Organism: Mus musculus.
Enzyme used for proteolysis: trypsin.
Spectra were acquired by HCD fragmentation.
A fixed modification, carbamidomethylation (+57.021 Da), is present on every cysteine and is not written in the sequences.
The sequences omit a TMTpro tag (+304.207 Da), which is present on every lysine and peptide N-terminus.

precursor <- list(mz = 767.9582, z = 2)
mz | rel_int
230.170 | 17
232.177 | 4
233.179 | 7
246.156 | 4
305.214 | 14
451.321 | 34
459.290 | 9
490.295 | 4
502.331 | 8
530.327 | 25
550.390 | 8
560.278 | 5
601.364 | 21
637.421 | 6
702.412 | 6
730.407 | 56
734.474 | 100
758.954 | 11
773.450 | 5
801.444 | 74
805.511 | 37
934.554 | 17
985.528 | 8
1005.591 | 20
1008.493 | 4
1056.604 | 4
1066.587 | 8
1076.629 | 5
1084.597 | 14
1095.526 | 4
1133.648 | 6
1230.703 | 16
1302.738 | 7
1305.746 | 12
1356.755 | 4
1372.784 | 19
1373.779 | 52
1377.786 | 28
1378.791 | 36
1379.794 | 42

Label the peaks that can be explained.
y1 +K = 451.321 | y2 +V = 550.390 | y3 +S = 637.421 | y4 +P = 734.474 | y5 +A = 805.511 | y6 +E = 934.554 | y7 +A = 1005.591 | y8 +A = 1076.629 | y9 +G = 1133.648 | b2 +PG = 459.290 | b3 +A = 530.327 | b4 +A = 601.364 | b5 +E = 730.407 | b6 +A = 801.444 | b8 +PS = 985.528 | b9 +V = 1084.597 | b9-18 = 1066.587 | a3 = 502.331 | a5 = 702.412 | a6 = 773.450 | a9 = 1056.604 | p-18^2+ = 758.954 | whole tag = 305.214

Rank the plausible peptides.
{"PGAAEAPSVK": 0.99}

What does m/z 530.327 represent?
That's b3 at m/z 530.327, in other words the first 3 residues (PGA), charge 1+.

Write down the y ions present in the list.
y1, y2, y3, y4, y5, y6, y7, y8 and y9.

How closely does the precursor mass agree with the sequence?
The computed m/z is 767.9579; the error is therefore +0.4 ppm.